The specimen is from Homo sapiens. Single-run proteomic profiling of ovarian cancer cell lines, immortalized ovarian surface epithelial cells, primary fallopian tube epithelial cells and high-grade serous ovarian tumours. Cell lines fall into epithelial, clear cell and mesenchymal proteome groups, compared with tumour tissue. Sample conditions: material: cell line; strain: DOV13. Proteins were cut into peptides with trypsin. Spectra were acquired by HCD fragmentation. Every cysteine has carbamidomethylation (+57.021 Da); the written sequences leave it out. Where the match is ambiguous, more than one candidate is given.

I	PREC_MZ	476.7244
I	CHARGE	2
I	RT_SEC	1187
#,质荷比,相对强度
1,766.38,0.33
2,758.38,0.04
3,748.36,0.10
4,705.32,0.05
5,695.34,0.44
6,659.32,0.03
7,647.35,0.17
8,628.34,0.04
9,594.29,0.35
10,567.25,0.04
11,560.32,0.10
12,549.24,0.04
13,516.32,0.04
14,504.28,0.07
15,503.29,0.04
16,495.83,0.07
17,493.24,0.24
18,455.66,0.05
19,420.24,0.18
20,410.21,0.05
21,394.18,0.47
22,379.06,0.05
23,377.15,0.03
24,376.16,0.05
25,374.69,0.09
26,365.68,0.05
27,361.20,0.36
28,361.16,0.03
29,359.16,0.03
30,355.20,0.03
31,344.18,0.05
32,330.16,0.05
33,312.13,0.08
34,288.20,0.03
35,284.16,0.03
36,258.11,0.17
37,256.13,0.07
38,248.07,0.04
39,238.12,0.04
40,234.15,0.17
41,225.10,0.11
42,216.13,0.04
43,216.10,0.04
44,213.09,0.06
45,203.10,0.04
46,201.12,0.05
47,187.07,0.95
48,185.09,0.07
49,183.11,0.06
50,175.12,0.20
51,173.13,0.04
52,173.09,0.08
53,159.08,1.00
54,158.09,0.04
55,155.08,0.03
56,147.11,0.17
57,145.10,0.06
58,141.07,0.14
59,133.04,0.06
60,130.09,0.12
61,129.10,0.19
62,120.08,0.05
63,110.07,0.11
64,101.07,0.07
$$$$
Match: DAATTVCSK
P(correct): 0.99
Modifications: only the fixed ones | Precursor mass error: +1.2 ppm | Protein's organism: Homo sapiens | Neutral mass: 951.434 Da | Residues the ladder does not order: D1-A2
Peak labels: y1-H2O 129.10, y1-NH3 130.09, imm(C(cam)) 133.04, int AT-CO 145.10, y1 147.11, int AT-H2O 155.08, a2 159.08, int AT 173.09, int TV-CO 173.13, int TV-H2O 183.11, int TT-H2O 185.09, b2 187.07, int TV 201.12, int TT 203.10, y2-H2O 216.13, y2 234.15, y4-H2O^2 238.12, int CS 248.07, b3 258.11, b4 359.16, int TVC 361.16, y7-H2O^2 374.69, y3-H2O 376.16, y3-NH3 377.15, y3 394.18, y8-H2O^2 410.21, y4 493.24, y5 594.29, y6 695.34, y7-H2O 748.36, y7 766.38